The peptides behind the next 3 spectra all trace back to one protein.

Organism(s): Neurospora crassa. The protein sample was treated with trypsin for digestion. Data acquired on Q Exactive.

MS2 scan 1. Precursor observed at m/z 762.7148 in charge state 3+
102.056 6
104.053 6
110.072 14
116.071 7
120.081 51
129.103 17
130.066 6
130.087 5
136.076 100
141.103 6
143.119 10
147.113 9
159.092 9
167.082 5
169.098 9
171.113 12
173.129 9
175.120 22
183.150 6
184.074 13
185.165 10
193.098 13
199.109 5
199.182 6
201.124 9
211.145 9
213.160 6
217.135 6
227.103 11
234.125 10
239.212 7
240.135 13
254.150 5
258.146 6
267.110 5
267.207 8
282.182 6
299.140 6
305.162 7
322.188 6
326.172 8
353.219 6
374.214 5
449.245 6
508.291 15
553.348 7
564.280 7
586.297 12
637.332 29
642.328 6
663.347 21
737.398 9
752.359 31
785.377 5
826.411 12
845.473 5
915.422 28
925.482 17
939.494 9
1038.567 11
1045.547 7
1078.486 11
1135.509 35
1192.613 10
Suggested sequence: VPSIHEVYLIGYYDESVFR
ID confidence: good, 90%
Assigned peaks: 102.06 is immonium E; 110.07 is immonium H; 120.08 is immonium F; 136.08 is immonium Y; 143.12 is internal-IG-CO; 171.11 is internal-IG; 173.13 is internal-SI-CO; 175.12 is y1; 201.12 is internal-SI; 267.11 is internal-HE; 305.16 is y2-NH3; 322.19 is y2; 508.29 is y4; 564.28 is internal-PSIHE; 637.33 is y5; 663.35 is b6; 752.36 is y6; 915.42 is y7; 925.48 is b8; 1038.57 is b9; 1078.49 is y8; 1135.51 is y9

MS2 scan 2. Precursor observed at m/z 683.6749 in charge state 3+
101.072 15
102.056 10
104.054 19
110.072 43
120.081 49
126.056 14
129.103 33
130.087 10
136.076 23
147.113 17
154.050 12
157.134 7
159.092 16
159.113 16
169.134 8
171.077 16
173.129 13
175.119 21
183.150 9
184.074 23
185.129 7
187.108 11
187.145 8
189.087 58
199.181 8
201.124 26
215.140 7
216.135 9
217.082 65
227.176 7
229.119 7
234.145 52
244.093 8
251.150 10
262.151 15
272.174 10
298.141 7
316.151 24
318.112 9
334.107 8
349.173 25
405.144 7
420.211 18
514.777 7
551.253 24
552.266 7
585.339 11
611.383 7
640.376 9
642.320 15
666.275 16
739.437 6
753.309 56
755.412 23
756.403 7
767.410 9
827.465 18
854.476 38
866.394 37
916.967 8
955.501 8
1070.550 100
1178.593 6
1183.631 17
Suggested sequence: SEVIRLEQDILSDMADSK
ID confidence: firm, 99%
Assigned peaks: 101.07 is immonium Q; 102.06 is immonium E; 104.05 is immonium M; 129.10 is y1-H2O; 130.09 is y1-NH3; 147.11 is y1; 173.13 is internal-LS-CO; 189.09 is a2; 199.18 is internal-IL-CO; 201.12 is internal-LS; 216.14 is y2-H2O; 217.08 is b2; 227.18 is internal-IL; 229.12 is internal-EV; 234.15 is y2; 244.09 is internal-QD; 298.14 is b3-H2O; 316.15 is b3; 318.11 is internal-DMA; 334.11 is internal-SDM; 349.17 is y3; 405.14 is internal-SDMA; 420.21 is y4; 551.25 is y5; 585.34 is b5; 666.28 is y6; 753.31 is y7; 827.47 is b7; 866.39 is y8; 916.97 is y16++; 1070.55 is b9; 1183.63 is b10

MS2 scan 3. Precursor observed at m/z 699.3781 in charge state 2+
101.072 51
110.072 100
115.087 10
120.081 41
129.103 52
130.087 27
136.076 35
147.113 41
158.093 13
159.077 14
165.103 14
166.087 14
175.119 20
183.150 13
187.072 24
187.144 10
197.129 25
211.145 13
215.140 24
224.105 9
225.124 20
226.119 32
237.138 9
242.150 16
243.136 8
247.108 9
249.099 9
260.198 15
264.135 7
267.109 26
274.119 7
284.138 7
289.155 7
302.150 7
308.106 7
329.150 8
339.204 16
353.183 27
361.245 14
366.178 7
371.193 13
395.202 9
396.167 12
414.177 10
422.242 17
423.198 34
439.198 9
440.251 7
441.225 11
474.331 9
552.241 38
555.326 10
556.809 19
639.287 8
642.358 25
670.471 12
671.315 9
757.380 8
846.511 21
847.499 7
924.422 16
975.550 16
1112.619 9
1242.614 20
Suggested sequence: DAVHEFPQLTIK
ID confidence: firm, 99%
Assigned peaks: 101.07 is immonium Q; 110.07 is immonium H; 120.08 is immonium F; 129.10 is y1-H2O; 130.09 is y1-NH3; 147.11 is y1; 159.08 is a2; 187.07 is b2; 260.20 is y2; 339.20 is internal-PQL; 361.25 is y3; 366.18 is internal-VHE; 395.20 is a4; 396.17 is internal-HEF-H2O; 414.18 is internal-HEF; 423.20 is b4; 440.25 is internal-PQLT; 474.33 is y4; 552.24 is b5; 556.81 is y9++; 846.51 is y7; 924.42 is b8; 975.55 is y8; 1112.62 is y9

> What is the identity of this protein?
Mannose-1-phosphate guanyltransferase (NCU05937, Q7S2E1).

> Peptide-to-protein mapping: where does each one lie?
VPSIHEVYLIGYYDESVFR (65-83), DAVHEFPQLTIK (88-99), SEVIRLEQDILSDMADSK (257-274).

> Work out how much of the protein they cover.
Together they cover 49 out of 451 residues (11%).